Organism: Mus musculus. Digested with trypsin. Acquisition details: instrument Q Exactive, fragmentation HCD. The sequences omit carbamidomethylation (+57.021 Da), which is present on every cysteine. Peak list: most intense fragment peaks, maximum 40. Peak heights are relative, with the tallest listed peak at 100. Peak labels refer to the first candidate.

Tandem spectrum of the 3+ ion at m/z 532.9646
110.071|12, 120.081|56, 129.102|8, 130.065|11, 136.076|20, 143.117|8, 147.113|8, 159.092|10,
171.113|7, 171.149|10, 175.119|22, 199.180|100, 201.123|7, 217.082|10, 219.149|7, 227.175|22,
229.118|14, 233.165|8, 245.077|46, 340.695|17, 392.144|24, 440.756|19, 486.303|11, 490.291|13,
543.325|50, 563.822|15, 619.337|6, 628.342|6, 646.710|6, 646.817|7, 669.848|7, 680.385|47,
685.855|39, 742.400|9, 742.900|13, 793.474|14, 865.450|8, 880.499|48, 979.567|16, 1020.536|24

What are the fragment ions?
a2 = 199.180, immonium F = 120.081, y5 = 543.325, y8 = 880.499, y6 = 680.385, int(DE) = 245.077, y12^2 = 685.855, int(DEF) = 392.144, b2 = 227.175, y1 = 175.119, y8^2 = 440.756, y6^2 = 340.695, y9 = 979.567, y10^2 = 563.822, y7 = 793.474, int(LD) = 229.118, y13^2 iso1 = 742.900, y9^2 = 490.291, immonium H = 110.071, y4 = 486.303, int(DE-28) = 217.082, y13^2 = 742.400, int(SL) = 201.123, y11-18^2 = 619.337, y11^2 = 628.342

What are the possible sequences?
#1 LLDEFVSLHGPTLR (99%)

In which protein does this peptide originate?
Tubulin--tyrosine ligase-like protein 12 (Ttll12, Q3UDE2), residues 22 to 35.

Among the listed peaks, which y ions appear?
y1, y4, y5, y6, y7, y8, y9, y10, y11, y12 and y13.

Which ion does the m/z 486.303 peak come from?
It is y4 at m/z 486.303: the last 4 residues (PTLR), charge 1+.

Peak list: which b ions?
b2.